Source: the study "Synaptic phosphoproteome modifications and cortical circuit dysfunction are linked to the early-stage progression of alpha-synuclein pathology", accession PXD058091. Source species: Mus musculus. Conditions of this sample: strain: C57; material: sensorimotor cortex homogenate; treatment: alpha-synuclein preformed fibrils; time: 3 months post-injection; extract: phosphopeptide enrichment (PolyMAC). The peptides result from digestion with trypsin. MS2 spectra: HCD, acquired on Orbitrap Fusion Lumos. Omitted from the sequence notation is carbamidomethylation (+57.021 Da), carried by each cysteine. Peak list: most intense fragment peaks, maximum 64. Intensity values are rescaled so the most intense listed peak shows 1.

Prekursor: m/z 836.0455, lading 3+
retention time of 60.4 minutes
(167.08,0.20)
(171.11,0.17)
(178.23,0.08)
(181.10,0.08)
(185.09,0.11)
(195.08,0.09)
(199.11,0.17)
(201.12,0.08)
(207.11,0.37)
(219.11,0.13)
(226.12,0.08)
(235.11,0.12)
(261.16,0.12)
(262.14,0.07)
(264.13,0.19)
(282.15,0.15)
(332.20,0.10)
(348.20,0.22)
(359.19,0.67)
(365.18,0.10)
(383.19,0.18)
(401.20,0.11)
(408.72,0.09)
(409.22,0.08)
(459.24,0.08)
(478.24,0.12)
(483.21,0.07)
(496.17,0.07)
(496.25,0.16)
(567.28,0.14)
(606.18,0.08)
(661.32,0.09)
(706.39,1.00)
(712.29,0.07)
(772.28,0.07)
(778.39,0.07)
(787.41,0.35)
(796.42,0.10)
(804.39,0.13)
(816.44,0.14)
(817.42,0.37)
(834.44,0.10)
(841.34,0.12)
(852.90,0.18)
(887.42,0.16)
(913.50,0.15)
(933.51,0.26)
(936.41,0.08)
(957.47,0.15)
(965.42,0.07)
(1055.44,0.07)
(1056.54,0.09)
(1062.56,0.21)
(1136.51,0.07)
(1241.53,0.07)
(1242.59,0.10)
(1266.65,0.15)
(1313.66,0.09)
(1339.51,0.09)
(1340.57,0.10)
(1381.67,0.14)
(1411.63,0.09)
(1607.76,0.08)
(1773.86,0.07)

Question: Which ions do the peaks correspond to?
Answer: 706.39 y6; 359.19 y3; 207.11 a2; 817.42 y7-17; 933.51 y8; 348.20 PLH internal; 1062.56 y9; 171.11 PT-28 internal; 199.11 PT internal; 496.25 y4; 887.42 y16-98^2; 1266.65 y11; 816.44 y7-18; 1381.67 y12; 804.39 y14^2; 235.11 b2; 478.24 y4-18; 401.20 PTTT internal; 834.44 y7; 408.72 y7-18^2; 1607.76 y14; 606.18 PS(+79.97)PED internal; 226.12 QP internal; 409.22 y7-17^2; 181.10 PT-18 internal; 936.41 y16^2; 1773.86 y16-98; 262.14 y2; 1136.51 y20^2

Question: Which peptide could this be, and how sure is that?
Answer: YAPTTTPS(+79.97)PEDGFEVQPLHPDK (confidence 99%)

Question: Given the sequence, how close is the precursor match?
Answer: The theoretical m/z is 836.0440, which gives an error of +1.8 ppm.

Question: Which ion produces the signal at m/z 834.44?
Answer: The ion observed at m/z 834.44 is y7. It represents the last 7 residues (QPLHPDK), charge 1+.

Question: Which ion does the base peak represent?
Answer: m/z 706.39 = y6; the last 6 residues (PLHPDK), charge 1+.